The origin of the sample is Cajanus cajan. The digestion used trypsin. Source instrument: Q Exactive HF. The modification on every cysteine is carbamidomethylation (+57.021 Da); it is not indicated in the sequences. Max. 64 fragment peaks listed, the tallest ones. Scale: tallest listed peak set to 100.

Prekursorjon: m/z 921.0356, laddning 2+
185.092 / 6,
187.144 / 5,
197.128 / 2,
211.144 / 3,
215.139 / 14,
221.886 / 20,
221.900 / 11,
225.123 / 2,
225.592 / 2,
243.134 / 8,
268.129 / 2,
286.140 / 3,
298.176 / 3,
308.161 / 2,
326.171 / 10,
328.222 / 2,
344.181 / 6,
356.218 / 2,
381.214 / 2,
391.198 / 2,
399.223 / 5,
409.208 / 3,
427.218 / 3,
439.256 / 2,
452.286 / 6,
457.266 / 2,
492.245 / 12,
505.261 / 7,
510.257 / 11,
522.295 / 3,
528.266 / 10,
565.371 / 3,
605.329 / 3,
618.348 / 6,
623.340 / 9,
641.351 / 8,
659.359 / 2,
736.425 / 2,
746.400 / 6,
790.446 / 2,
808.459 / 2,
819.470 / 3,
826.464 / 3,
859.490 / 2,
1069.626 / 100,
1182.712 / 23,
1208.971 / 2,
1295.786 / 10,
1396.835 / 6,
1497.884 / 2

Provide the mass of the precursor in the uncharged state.
M = (m/z − 1.00728) × 2 = 1840.057 Da.

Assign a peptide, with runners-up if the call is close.
ELTTTLIPLLQLSSSPK
Confidence: almost certain

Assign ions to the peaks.
y10	1069.626
y11	1182.712
a2	215.139
b3-H2O	326.171
b5-H2O	528.266
y12	1295.786
b2	243.134
b6-H2O	641.351
y5	505.261
b3	344.181
internal-PLLQ	452.286
y13	1396.835
y6	618.348
internal-SP	185.092
y7	746.400
internal-PLLQL	565.371
internal-IP	211.144
b4-H2O	427.218
y8	859.490
b6	659.359
y14	1497.884
b2-H2O	225.123
internal-TLI	328.222

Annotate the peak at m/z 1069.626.
mz=1069.626; ion=y10; description=the last 10 residues (PLLQLSSSPK), charge 1+

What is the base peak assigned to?
You are looking at y10 at m/z 1069.626, which corresponds to the last 10 residues (PLLQLSSSPK), charge 1+.